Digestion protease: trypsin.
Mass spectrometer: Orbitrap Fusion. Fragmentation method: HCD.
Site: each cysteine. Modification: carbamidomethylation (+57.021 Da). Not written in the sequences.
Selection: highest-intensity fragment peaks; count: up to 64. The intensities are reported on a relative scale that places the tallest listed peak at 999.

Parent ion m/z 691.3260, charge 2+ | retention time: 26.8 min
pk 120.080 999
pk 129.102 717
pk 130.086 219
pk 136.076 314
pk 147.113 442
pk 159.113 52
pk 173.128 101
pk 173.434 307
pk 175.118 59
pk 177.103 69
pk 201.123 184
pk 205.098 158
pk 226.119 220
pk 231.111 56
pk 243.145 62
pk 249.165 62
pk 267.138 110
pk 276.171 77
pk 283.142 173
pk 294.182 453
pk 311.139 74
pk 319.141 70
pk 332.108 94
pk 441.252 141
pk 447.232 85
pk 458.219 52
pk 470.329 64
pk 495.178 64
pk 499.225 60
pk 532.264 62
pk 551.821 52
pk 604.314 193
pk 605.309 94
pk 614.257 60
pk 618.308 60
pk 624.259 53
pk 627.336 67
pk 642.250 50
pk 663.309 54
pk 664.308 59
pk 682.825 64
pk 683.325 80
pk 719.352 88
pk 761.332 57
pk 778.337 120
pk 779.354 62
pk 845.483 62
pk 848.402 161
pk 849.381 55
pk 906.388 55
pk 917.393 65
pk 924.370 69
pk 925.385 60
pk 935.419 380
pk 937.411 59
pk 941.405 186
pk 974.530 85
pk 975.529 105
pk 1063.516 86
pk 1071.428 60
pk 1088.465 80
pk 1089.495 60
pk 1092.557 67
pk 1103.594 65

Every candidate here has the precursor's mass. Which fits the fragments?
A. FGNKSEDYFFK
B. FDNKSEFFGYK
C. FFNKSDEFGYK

A, FGNKSEDYFFK.

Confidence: almost certain, 99%
Marked peaks: 147.11 [y1+]; 294.18 [y2+]; 441.25 [y3+]; 604.31 [y4+]; 719.35 [y5+]; 935.42 [y7+]; 1063.52 [y8+]; 532.26 [y8++]; 205.10 [b2+]; 319.14 [b3+]; 447.23 [b4+]; 663.31 [b6+]; 778.34 [b7+]; 941.41 [b8+]; 1088.47 [b9+]; 129.10 [y1-H2O+]; 130.09 [y1-NH3+]; 276.17 [y2-H2O+]; 917.39 [y7-H2O+]; 924.37 [b8-NH3+]; 1071.43 [b9-NH3+]; 177.10 [a2+]; 243.15 [int. NK]; 311.14 [int. YF]; 332.11 [int. SED]; 120.08 [Imm-F]; 136.08 [Imm-Y]